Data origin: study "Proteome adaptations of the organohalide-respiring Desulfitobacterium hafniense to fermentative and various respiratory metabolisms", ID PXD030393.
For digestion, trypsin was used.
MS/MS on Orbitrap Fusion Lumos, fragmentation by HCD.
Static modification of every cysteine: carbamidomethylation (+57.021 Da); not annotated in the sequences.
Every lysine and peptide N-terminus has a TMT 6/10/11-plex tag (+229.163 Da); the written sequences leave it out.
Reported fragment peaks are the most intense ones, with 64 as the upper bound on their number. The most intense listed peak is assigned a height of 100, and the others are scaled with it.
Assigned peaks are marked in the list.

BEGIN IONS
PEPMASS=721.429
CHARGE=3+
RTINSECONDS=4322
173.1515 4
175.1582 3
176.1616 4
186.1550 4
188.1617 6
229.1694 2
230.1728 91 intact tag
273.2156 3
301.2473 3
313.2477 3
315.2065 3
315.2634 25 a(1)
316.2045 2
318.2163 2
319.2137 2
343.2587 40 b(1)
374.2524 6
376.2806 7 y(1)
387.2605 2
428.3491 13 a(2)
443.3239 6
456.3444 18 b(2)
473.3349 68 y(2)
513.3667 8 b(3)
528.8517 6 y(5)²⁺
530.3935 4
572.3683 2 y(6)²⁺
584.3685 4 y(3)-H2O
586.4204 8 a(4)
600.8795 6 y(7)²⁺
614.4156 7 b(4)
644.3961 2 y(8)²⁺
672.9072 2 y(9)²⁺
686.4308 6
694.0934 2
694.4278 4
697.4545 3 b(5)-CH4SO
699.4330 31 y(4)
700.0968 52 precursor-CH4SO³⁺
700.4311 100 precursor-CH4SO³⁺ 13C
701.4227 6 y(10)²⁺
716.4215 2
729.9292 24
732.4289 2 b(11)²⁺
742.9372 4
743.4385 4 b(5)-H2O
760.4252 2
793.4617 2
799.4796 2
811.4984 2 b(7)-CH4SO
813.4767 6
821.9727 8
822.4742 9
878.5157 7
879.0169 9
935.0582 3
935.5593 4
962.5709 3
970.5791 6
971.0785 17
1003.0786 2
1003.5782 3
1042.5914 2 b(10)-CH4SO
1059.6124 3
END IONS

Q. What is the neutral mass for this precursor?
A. 2161.265 Da, the result of (m/z minus 1.00728) times 3.

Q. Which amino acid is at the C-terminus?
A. Residue: lysine (K).

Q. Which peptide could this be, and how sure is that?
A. {"LLGTM(ox)GGSGSKPEPK": 0.99}

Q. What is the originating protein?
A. CheC, inhibitor of MCP methylation / FliN fusion protein (Dhaf_4142, B8FTQ8), residues 224 to 238.

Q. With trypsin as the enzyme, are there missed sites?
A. No, none.

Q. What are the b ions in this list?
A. b1, b2, b3, b4 and b11.